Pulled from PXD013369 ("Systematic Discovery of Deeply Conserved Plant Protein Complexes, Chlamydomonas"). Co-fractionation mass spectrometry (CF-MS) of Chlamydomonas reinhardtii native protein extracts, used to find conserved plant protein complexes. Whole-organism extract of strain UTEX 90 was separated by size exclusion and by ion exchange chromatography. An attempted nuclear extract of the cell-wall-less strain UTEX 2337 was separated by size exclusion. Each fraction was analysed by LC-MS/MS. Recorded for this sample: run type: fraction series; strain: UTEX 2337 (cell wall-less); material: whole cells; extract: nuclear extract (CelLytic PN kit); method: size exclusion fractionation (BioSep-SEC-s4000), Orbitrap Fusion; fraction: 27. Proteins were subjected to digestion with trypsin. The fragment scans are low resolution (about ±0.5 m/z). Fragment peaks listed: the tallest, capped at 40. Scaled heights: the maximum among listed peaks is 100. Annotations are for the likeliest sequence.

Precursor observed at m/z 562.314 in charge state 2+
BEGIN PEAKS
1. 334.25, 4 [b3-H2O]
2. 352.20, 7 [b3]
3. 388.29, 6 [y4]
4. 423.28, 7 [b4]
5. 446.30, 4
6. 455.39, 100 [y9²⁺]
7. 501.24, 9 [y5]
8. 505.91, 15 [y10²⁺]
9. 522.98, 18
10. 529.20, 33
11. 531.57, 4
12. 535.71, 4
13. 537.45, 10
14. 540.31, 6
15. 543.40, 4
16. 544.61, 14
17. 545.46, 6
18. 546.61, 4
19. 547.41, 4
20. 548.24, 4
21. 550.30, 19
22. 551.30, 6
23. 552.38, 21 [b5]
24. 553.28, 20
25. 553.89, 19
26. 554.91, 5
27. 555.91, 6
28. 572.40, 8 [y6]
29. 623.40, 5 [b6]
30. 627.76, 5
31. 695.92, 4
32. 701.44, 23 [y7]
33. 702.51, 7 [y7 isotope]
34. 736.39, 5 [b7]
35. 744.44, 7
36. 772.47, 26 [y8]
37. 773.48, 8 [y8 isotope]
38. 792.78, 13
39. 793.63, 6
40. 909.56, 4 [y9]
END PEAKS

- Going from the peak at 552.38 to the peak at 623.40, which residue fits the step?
  Observed difference: 71.02. Matching residue: alanine (A). Residue mass: 71.04.

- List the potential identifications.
  LTHAEALAAAR
Estimated confidence: very high
Could also be: none found

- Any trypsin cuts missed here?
  No missed cleavages.